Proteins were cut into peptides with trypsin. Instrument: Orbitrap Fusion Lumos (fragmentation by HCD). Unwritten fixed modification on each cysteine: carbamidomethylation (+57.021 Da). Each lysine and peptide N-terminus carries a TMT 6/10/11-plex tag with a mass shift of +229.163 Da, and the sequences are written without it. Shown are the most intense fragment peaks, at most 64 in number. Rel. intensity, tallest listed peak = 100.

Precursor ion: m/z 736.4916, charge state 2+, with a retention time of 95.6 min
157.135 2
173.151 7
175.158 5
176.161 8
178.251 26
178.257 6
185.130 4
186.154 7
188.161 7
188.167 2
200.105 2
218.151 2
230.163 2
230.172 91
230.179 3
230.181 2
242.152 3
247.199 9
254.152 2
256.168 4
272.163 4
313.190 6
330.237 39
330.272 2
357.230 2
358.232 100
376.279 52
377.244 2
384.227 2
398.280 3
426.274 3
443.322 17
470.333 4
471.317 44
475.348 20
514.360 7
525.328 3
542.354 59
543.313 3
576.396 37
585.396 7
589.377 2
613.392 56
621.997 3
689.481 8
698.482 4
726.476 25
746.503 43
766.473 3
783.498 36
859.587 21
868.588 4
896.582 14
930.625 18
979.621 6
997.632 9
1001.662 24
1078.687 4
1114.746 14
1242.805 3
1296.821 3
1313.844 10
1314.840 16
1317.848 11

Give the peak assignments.
376.279  y1 +K
475.348  y2 +V
576.396  y3 +T
689.481  y4 +I
746.503  y5 +G
859.587  y6 +L
930.625  y7 +A
1001.662  y8 +A
1114.746  y9 +I
358.232  b1 +Q
471.317  b2 +I
542.354  b3 +A
613.392  b4 +A
726.476  b5 +L
783.498  b6 +G
896.582  b7 +I
997.632  b8 +T
525.328  b3-NH3
766.473  b6-NH3
979.621  b8-H2O
1078.687  b9-H2O
330.237  a1
443.322  a2
514.360  a3
585.396  a4
698.482  a5
868.588  a7
157.135  internal-IA-CO
185.130  internal-IA
242.152  internal-ALG
254.152  internal-GIT-H2O
256.168  internal-IAA
272.163  internal-GIT
313.190  internal-AALG
230.172  tag ion

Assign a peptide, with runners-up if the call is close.
1) QIAALGITVK [99%]